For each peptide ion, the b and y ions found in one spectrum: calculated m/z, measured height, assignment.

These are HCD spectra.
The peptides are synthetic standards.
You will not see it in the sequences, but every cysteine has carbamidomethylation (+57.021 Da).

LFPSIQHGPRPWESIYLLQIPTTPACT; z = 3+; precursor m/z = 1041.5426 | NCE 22
280.096 ... 11 (y2), 448.186 ... 46 (y4), 549.234 ... 7 (y5), 708.880 ... 1 (b12++), 747.334 ... 57 (y7), 860.418 ... 7 (y8)
873.460 ... 3 (b15++), 954.991 ... 4 (b16++), 988.477 ... 5 (y9), 1011.533 ... 12 (b17++), 1068.075 ... 18 (b18++), 1132.105 ... 41 (b19++)
1188.647 ... 100 (b20++), 1237.173 ... 3 (b21++), 1287.697 ... 4 (b22++), 1338.221 ... 28 (b23++), 1422.266 ... 9 (b25++), 1431.734 ... 2 (y25++)

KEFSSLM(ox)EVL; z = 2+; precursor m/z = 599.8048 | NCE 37
132.102 ... 39 (y1), 231.170 ... 16 (y2), 258.145 ... 10 (b2), 346.684 ... 2 (b6++), 405.213 ... 13 (b3), 420.202 ... 9 (b7++)
492.245 ... 9 (b4), 579.277 ... 23 (b5), 692.361 ... 100 (b6), 839.397 ... 32 (b7), 941.465 ... 5 (y8), 968.439 ... 46 (b8)
1067.508 ... 3 (b9)

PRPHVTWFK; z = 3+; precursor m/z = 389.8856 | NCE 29
147.113 ... 57 (y1), 244.640 ... 76 (b4++), 254.161 ... 15 (b2), 294.174 ... 66 (b5++), 294.181 ... 66 (y2), 344.698 ... 28 (b6++)
437.738 ... 17 (b7++), 480.261 ... 21 (y3), 488.273 ... 100 (b4), 535.798 ... 12 (y8++), 581.308 ... 47 (y4), 680.377 ... 21 (y5)
688.389 ... 13 (b6), 874.468 ... 13 (b7)

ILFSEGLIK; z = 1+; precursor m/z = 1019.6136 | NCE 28
147.113 ... 4 (y1), 227.175 ... 12 (b2), 260.197 ... 10 (y2), 373.281 ... 12 (y3), 374.244 ... 8 (b3), 430.302 ... 68 (y4)
461.276 ... 5 (b4), 559.345 ... 21 (y5), 590.318 ... 8 (b5), 646.377 ... 40 (y6), 647.340 ... 88 (b6), 760.424 ... 100 (b7)
793.445 ... 47 (y7), 873.508 ... 29 (b8), 906.529 ... 11 (y8)

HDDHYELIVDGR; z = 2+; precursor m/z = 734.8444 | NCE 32
175.119 ... 35 (y1), 232.140 ... 100 (y2), 253.093 ... 66 (b2), 368.120 ... 35 (b3), 446.236 ... 14 (y4), 505.179 ... 15 (b4)
559.320 ... 18 (y5), 666.315 ... 27 (y11++), 668.242 ... 23 (b5), 672.404 ... 25 (y6), 801.446 ... 20 (y7), 964.510 ... 46 (y8)
1023.453 ... 17 (b8), 1101.569 ... 30 (y9), 1216.596 ... 19 (y10)

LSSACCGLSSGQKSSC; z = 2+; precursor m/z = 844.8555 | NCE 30
179.048 ... 69 (y1), 201.123 ... 23 (b2), 266.081 ... 41 (y2), 353.113 ... 20 (y3), 481.208 ... 53 (y4), 665.763 ... 17 (y12++)
666.288 ... 55 (y6), 712.319 ... 14 (b14++), 736.275 ... 20 (b7), 753.320 ... 59 (y7), 840.352 ... 100 (y8), 953.436 ... 20 (y9)
1010.457 ... 54 (y10), 1170.488 ... 56 (y11), 1330.518 ... 42 (y12), 1401.556 ... 24 (y13)

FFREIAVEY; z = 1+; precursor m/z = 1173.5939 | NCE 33
295.144 ... 20 (b2), 451.245 ... 57 (b3), 580.288 ... 33 (b4), 693.372 ... 21 (b5), 764.409 ... 34 (b6), 863.477 ... 36 (b7)
879.457 ... 21 (y7), 992.520 ... 100 (b8), 1026.526 ... 16 (y8)

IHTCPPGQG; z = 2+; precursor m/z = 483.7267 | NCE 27
204.098 ... 19 (y2), 251.150 ... 41 (b2), 261.119 ... 6 (y3), 305.144 ... 31 (b5++), 352.198 ... 24 (b3), 353.671 ... 28 (b6++)
358.172 ... 33 (y4), 382.181 ... 17 (b7++), 446.211 ... 14 (b8++), 455.225 ... 99 (y5), 512.229 ... 100 (b4), 609.281 ... 59 (b5)
706.334 ... 9 (b6), 716.303 ... 5 (y7), 763.356 ... 52 (b7)

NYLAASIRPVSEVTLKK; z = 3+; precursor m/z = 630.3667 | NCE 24
147.113 ... 2 (y1), 275.208 ... 1 (y2), 278.114 ... 30 (b2), 388.292 ... 1 (y3), 391.198 ... 25 (b3), 452.279 ... 1 (y8++)
462.235 ... 6 (b4), 500.806 ... 1 (y9++), 533.272 ... 1 (b5), 578.856 ... 2 (y10++), 620.304 ... 1 (b6), 635.398 ... 4 (y11++)
678.914 ... 14 (y12++), 714.433 ... 34 (y13++), 749.951 ... 86 (y14++), 804.483 ... 1 (y7), 806.493 ... 100 (y15++), 888.025 ... 3 (y16++)
1000.604 ... 2 (y9)

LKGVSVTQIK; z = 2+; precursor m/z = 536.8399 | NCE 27
147.113 ... 4 (y1), 242.186 ... 29 (b2), 260.197 ... 3 (y2), 299.208 ... 2 (b3), 388.255 ... 2 (y3), 398.276 ... 5 (b4)
407.245 ... 1 (b8++), 463.787 ... 1 (b9++), 480.298 ... 44 (y9++), 489.303 ... 5 (y4), 584.377 ... 1 (b6), 588.372 ... 4 (y5)
675.404 ... 26 (y6), 774.472 ... 6 (y7), 813.483 ... 4 (b8), 831.493 ... 100 (y8), 926.567 ... 3 (b9), 959.588 ... 1 (y9)